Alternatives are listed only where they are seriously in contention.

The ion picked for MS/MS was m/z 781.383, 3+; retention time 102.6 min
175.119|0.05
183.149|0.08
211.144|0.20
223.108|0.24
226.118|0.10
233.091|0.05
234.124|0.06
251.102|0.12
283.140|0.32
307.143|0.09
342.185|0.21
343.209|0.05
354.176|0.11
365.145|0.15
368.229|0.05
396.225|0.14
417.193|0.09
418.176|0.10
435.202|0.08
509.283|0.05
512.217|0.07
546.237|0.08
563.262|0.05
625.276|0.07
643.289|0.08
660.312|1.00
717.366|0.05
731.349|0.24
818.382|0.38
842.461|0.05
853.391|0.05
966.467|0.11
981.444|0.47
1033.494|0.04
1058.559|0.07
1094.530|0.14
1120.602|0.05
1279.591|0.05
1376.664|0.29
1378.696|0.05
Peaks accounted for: {"y2": 307.143, "y3": 435.202, "y4": 563.262, "y5": 660.312, "y6": 731.349, "y7": 818.382, "y8": 981.444, "y9": 1094.530, "y12": 1376.664, "b2": 251.102, "b3": 365.145, "b4": 512.217, "b7": 853.391, "b8": 966.467, "y3-18": 417.193, "y3-17": 418.176, "y4-17": 546.237, "y5-17": 643.289, "b2-18": 233.091, "a2": 223.108, "int PL-28": 183.149, "int PL": 211.144, "int PQ": 226.118, "int PGQ": 283.140, "int PLM": 342.185, "int PQQ": 354.176, "int LPGQ": 396.225}
Candidate sequences:
  SYNFPLMLPGQIYSAPQQC[Carbamidomethyl]K, 0.99
Modifications: carbamidomethylation on C19
Chemical formula: C106H160N26O30S2
Calculated monoisotopic mass: 2341.1235 Da
Matched intensity: 88%
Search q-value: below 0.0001

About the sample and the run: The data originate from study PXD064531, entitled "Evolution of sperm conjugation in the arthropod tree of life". Proteins were proteolysed with trypsin. Measured on Orbitrap Fusion Lumos.